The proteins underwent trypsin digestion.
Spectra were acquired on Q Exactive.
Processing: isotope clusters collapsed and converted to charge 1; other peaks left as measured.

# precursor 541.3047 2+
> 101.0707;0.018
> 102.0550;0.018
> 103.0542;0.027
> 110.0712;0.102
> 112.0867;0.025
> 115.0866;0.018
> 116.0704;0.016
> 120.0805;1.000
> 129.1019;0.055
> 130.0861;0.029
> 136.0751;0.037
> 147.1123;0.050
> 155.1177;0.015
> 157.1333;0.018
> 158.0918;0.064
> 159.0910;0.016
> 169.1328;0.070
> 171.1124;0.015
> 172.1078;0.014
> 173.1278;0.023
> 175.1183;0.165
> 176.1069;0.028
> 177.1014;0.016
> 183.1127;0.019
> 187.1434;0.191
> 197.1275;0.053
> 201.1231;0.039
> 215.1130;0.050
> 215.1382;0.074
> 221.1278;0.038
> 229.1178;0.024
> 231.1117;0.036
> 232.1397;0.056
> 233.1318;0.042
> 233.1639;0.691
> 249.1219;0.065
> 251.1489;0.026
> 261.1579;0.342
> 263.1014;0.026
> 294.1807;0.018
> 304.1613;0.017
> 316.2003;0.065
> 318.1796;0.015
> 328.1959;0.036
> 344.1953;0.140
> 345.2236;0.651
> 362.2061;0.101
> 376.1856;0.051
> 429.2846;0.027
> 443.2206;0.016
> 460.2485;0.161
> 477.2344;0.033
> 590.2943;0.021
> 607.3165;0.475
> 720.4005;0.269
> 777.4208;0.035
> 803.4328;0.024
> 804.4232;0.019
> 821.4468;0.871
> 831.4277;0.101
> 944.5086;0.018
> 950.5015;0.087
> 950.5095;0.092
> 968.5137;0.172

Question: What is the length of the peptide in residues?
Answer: Number of residues: 9.

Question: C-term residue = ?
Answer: Arginine, symbol R.

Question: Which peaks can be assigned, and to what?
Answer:
175.1183	y1 +R
232.1397	y2 +G
345.2236	y3 +L
460.2485	y4 +D
607.3165	y5 +F
304.1613	y5²⁺
720.4005	y6 +L
821.4468	y7 +T
968.5137	y8 +F
261.1579	b2 +IF
362.2061	b3 +T
158.0918	y1-NH3
215.1130	y2-NH3
328.1959	y3-NH3
443.2206	y4-NH3
590.2943	y5-NH3
803.4328	y7-H2O
804.4232	y7-NH3
950.5095	y8-H2O
344.1953	b3-H2O
233.1639	a2
171.1124	int. LG
187.1434	int. TL-CO
197.1275	int. TL-H2O
201.1231	int. DL-CO
215.1382	int. TL
221.1278	int. FT-CO
229.1178	int. DL
231.1117	int. FT-H2O
249.1219	int. FT
263.1014	int. FD
376.1856	int. LFD
477.2344	int. TLFD
112.0867	imm R-NH3
120.0805	imm F

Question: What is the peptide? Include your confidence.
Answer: IFTLFDLGR
Confidence in the match: 99%

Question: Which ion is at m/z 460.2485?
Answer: Peak m/z 460.2485 -> y4: the last 4 residues (DLGR), charge 1+.

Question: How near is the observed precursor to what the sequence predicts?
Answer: Computed m/z 541.3057, giving -1.8 ppm error.